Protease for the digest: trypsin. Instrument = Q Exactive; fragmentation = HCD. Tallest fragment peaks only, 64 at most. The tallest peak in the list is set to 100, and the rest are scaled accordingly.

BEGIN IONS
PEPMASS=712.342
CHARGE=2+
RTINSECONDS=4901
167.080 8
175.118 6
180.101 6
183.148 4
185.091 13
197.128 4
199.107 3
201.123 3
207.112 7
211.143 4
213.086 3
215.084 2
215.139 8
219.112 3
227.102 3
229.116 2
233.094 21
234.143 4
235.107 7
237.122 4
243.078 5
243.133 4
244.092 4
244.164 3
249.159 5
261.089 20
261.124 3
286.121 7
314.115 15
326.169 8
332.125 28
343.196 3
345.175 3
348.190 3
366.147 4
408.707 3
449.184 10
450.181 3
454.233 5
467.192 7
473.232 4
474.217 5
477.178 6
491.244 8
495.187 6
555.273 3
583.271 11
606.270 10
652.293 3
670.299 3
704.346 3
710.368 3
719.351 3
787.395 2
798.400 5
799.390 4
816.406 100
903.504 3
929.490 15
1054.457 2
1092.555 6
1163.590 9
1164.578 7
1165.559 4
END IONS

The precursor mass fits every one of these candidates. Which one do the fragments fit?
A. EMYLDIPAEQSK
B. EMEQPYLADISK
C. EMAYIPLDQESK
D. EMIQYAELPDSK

The peptide is EMAYIPLDQESK (C).

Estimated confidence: near certain, 99%
Identified fragments: 183.148: IP-CO internal, 201.123: LD-CO internal, 207.112: AY-CO internal, 211.143: IP internal, 229.116: LD internal, 233.094: a2, 234.143: y2, 235.107: AY internal, 243.078: b2-H2O, 244.092: DQ internal, 261.089: b2, 314.115: b3-H2O, 326.169: PLD internal, 332.125: b3, 345.175: y3-H2O, 348.190: AYI internal, 366.147: MAY internal, 408.707: y7++, 467.192: a4, 473.232: y4-H2O, 474.217: y4-NH3, 477.178: b4-H2O, 491.244: y4, 495.187: b4, 583.271: PLDQE internal, 606.270: y5, 670.299: PLDQES internal, 719.351: y6, 798.400: y7-H2O, 816.406: y7, 929.490: y8, 1092.555: y9, 1163.590: y10